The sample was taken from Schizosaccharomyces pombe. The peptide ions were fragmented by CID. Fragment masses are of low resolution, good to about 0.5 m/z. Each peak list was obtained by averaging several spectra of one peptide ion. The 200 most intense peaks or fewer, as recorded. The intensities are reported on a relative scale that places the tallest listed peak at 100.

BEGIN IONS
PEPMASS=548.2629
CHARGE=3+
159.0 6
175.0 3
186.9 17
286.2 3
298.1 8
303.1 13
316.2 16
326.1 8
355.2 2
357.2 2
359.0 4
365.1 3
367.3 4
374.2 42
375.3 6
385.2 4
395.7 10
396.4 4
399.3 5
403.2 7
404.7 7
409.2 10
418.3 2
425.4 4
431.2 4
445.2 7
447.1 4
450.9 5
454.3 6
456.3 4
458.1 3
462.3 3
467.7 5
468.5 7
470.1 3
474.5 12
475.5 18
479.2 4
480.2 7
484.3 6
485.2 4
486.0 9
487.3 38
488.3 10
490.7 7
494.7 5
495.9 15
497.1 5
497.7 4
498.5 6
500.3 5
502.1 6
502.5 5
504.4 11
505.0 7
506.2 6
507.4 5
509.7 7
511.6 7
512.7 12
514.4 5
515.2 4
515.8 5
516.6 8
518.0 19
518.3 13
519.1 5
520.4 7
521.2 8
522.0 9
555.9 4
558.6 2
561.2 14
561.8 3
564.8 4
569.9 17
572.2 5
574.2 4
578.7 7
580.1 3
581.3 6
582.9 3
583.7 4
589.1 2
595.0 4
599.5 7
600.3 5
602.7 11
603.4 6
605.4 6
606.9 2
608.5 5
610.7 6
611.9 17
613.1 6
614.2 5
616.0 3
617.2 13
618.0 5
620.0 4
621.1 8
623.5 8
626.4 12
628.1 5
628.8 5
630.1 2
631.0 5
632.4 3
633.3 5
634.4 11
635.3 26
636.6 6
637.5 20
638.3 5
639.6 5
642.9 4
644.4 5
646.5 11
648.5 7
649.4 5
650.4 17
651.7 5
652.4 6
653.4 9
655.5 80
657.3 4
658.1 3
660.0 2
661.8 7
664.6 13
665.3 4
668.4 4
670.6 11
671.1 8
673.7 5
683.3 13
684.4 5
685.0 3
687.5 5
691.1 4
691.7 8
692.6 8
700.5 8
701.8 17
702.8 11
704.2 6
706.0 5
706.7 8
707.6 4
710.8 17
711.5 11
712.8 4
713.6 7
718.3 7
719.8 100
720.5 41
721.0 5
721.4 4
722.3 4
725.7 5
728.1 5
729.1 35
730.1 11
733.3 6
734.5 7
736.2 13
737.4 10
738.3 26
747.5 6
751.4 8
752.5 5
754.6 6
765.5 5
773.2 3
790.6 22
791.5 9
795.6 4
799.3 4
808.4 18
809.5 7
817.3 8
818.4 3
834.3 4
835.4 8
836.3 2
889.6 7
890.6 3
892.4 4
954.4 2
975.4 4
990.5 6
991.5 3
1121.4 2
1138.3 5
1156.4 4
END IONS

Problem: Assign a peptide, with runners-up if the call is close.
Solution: DAESTMTVGTYLAQR
Estimated probability: 99%
Runners-up: -

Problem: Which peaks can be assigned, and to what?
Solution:
ion	m/z
b2	186.9
b3-H2O	298.1
y2	303.1
b3	316.2
y3	374.2
y3 isotope	375.3
b4	403.2
b8-H2O 2+	409.2
y4	487.3
y4 isotope	488.3
b6-H2O	617.2
b12-H2O 2+	626.4
b6 or b12 2+	635.3
y5	650.4
y12-H2O 2+	655.5
y12 2+	664.6
y13-H2O 2+	719.8
y13 2+	729.1
b7	736.2
y6	751.4
y6 isotope	752.5
y7	808.4
y7 isotope	809.5
b8-H2O	817.3
b8-H2O isotope	818.4
b8	835.4
b8 isotope	836.3
b9	892.4
b11	1156.4